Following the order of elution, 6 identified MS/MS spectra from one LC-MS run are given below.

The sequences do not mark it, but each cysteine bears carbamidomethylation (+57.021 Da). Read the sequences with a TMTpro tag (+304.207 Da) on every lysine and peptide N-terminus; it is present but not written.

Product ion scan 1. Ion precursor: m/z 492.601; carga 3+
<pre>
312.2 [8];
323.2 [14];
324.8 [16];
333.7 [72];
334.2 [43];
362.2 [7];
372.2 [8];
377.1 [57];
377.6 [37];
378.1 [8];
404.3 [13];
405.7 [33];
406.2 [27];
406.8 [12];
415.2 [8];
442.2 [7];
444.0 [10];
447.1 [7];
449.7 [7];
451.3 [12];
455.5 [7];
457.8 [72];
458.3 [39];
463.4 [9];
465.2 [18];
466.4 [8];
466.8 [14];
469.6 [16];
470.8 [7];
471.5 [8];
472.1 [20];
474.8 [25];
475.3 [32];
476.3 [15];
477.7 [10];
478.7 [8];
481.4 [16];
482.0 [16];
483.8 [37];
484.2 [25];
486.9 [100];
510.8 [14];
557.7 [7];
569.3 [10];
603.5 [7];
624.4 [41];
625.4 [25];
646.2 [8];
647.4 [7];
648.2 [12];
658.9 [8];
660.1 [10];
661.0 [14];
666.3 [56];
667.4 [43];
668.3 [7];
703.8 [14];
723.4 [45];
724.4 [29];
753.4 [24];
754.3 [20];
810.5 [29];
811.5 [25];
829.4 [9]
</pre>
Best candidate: VYGVSPQEHR (very strong, 99%)
PTMs: only the fixed ones
Chemical formula: C59[13C]7H103N17[15N]2O19
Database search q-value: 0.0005
Observed mass: 1474.781 Da
Labelled peaks: {"312.2": "y2", "333.7": "y5++", "377.1": "y6++", "404.3": "b1", "405.7": "b5++", "455.5": "y8++", "486.9": "p-H2O+++", "569.3": "y4", "624.4": "b3", "666.3": "y5", "723.4": "b4", "753.4": "y6", "810.5": "b5"}

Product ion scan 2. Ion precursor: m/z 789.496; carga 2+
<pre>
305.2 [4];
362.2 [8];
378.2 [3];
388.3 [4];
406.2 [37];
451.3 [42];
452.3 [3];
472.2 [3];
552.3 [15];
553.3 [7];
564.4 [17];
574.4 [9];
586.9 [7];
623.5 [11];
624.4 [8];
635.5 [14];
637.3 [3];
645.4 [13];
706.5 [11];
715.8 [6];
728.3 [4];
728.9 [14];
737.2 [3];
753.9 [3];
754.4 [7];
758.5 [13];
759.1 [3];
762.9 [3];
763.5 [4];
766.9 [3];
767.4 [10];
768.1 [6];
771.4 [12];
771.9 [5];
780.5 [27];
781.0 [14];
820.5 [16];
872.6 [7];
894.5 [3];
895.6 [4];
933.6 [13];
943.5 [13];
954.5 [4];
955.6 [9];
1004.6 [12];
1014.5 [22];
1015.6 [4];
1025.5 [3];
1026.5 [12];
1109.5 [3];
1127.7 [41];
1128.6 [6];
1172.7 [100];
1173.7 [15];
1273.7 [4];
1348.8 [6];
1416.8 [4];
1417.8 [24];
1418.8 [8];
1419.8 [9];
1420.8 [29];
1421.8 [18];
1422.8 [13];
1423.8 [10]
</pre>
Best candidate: TPAALNAAIK (very strong, 99%)
PTMs: only the fixed ones
Chemical formula: C59[13C]14H126N14[15N]4O19
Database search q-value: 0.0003
Observed mass: 1576.977 Da
Labelled peaks: {"378.2": "a1", "406.2": "b1", "451.3": "y1", "452.3": "y1 13C", "564.4": "y2", "574.4": "b3", "586.9": "y9++", "635.5": "y3", "645.4": "b4", "706.5": "y4", "758.5": "b5", "780.5": "p-H2O++", "820.5": "y5", "872.6": "b6", "933.6": "y6", "943.5": "b7", "1004.6": "y7", "1014.5": "b8", "1015.6": "b8 13C", "1127.7": "b9", "1128.6": "b9 13C", "1172.7": "y9", "1173.7": "y9 13C"}

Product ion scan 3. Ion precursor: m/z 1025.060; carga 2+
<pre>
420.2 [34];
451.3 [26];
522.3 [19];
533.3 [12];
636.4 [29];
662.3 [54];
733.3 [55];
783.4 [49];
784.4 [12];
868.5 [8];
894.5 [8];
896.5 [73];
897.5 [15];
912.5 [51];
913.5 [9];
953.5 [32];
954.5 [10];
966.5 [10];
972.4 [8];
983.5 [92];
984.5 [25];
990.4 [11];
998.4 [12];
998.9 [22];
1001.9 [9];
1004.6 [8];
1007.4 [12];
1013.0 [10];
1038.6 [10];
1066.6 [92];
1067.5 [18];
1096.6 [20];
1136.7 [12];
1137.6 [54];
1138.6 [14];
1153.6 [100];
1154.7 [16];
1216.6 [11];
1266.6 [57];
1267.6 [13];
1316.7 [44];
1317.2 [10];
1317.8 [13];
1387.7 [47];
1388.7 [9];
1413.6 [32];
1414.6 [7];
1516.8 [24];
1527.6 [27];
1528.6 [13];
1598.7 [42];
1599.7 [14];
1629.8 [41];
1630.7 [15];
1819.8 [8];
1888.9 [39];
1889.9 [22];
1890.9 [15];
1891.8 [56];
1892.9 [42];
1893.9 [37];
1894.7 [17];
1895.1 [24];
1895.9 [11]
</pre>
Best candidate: DIEAYGIAEFNAK (very strong, 99%)
PTMs: only the fixed ones
Chemical formula: C81[13C]14H147N17[15N]4O28
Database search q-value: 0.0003
Observed mass: 2048.105 Da
Labelled peaks: {"420.2": "b1", "451.3": "y1", "522.3": "y2", "533.3": "b2", "636.4": "y3", "662.3": "b3", "733.3": "b4", "783.4": "y4", "784.4": "y4 13C", "868.5": "a5", "894.5": "y5-H2O", "896.5": "b5", "897.5": "b5 13C", "912.5": "y5", "913.5": "y5 13C", "953.5": "b6", "954.5": "b6 13C", "966.5": "y6-NH3", "983.5": "y6", "984.5": "y6 13C", "1038.6": "a7", "1066.6": "b7", "1067.5": "b7 13C", "1096.6": "y7", "1136.7": "y8-NH3", "1137.6": "b8", "1138.6": "b8 13C", "1153.6": "y8", "1154.7": "y8 13C", "1266.6": "b9", "1267.6": "b9 13C", "1316.7": "y9", "1387.7": "y10", "1388.7": "y10 13C", "1413.6": "b10", "1414.6": "b10 13C", "1516.8": "y11", "1527.6": "b11", "1528.6": "b11 13C", "1598.7": "b12", "1599.7": "b12 13C", "1629.8": "y12", "1630.7": "y12 13C"}

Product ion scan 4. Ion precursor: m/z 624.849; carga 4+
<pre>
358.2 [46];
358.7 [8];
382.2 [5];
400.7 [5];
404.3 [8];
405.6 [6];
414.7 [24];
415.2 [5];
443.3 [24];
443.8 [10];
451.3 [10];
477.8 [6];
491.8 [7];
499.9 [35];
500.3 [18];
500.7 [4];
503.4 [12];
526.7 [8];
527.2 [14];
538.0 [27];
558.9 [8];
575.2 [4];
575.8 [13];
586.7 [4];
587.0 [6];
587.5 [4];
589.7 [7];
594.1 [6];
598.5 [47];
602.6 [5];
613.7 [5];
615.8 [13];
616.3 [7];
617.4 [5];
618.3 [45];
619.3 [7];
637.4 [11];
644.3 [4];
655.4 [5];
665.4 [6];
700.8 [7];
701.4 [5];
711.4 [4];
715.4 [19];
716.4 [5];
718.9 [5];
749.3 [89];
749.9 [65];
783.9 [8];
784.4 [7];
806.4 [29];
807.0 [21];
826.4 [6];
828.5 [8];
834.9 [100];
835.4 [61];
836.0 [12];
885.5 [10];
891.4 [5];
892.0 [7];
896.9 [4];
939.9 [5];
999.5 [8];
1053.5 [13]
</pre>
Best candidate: VVDPLGNPIDGLGEIDTVGRR (very strong, 99%)
PTMs: only the fixed ones
Chemical formula: C102[13C]7H183N29[15N]2O35
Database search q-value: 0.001
Observed mass: 2495.367 Da
Labelled peaks: {"358.2": "b4++", "404.3": "b1", "414.7": "b5++", "443.3": "b6++", "499.9": "y14+++", "503.4": "b2", "538.0": "y15+++", "587.0": "y11++", "618.3": "b3", "619.3": "b3 13C", "644.3": "y12++", "700.8": "y13++", "715.4": "b4", "716.4": "b4 13C", "749.3": "y14++", "806.4": "y15++", "828.5": "b5", "834.9": "y16++", "885.5": "b6", "939.9": "y18++", "999.5": "b7"}

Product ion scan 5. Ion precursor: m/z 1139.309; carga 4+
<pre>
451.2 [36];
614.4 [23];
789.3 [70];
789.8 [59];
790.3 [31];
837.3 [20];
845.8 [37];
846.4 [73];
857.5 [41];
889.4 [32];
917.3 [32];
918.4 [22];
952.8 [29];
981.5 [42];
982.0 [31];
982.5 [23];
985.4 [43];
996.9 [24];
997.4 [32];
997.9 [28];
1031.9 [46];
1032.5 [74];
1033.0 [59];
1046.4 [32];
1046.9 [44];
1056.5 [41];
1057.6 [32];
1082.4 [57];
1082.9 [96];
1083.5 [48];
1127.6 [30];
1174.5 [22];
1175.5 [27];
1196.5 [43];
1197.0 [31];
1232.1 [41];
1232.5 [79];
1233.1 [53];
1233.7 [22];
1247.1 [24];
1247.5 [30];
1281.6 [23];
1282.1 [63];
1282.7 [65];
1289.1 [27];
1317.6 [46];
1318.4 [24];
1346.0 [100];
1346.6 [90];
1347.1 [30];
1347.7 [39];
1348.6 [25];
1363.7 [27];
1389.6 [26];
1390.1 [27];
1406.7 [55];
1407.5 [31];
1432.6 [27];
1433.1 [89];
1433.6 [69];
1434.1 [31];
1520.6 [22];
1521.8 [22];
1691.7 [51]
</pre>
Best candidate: QYGTYSECINGLSSGAVDALTTDDSILAGYAAQDQYK (very strong, 99%)
PTMs: only the fixed ones
Chemical formula: C185[13C]14H307N45[15N]4O70S
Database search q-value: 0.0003
Observed mass: 4553.207 Da
Labelled peaks: {"451.2": "y1", "614.4": "y2", "857.5": "y4", "917.3": "b5", "918.4": "b5 13C", "981.5": "y15++", "985.4": "y5", "996.9": "b16++", "1056.5": "y6", "1057.6": "y6 13C", "1127.6": "y7", "1174.5": "y19++", "1196.5": "b20++", "1232.5": "y20++", "1247.1": "b21++", "1282.1": "y21++", "1317.6": "y22++", "1346.0": "y23++", "1389.6": "b9-NH3 or y24++", "1406.7": "b9", "1407.5": "b9 13C", "1433.1": "y25++", "1520.6": "b10"}

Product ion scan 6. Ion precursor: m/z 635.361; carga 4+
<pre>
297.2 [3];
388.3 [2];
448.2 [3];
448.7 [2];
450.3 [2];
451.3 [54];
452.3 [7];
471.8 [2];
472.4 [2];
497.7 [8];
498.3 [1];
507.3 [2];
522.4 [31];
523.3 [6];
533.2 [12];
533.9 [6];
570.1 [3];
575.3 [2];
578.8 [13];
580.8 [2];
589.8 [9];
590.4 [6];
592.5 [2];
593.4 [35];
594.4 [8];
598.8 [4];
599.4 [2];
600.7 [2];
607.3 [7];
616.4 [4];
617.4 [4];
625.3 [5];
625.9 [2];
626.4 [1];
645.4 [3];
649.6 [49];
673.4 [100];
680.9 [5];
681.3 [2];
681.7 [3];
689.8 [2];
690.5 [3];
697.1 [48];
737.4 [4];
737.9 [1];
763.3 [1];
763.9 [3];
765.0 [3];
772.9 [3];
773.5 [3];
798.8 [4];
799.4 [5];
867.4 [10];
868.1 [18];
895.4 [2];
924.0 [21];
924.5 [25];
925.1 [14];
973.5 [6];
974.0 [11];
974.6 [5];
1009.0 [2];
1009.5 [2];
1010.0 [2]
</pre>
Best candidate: DM[Oxidation]VTGAVALAEFAHIVAAK (very strong, 99%)
PTMs: oxidation on M2
Chemical formula: C102[13C]14H190N24[15N]4O32S
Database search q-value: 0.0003
Observed mass: 2537.415 Da
Labelled peaks: {"451.3": "y1", "452.3": "y1 13C", "522.4": "y2", "523.3": "y2 13C", "575.3": "y3-H2O", "589.8": "b9++", "593.4": "y3", "594.4": "y3 13C", "645.4": "y9++", "737.4": "y11++", "772.9": "y12++", "867.4": "b14++ or a6", "924.0": "b15++", "974.0": "b16++"}

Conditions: Sample: Streptomyces formicae. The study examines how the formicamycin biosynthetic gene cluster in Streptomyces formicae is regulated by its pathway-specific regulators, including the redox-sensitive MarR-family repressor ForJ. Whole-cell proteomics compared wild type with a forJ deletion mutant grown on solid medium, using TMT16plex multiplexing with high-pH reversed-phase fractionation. Experimental condition: material: whole-cell biomass; medium: SFM agar; time: 5 days growth. Peptides were generated by digestion with trypsin. Precursors were fragmented using CID; instrument: Orbitrap Eclipse. MS2 resolution: low (0.5 m/z tolerance).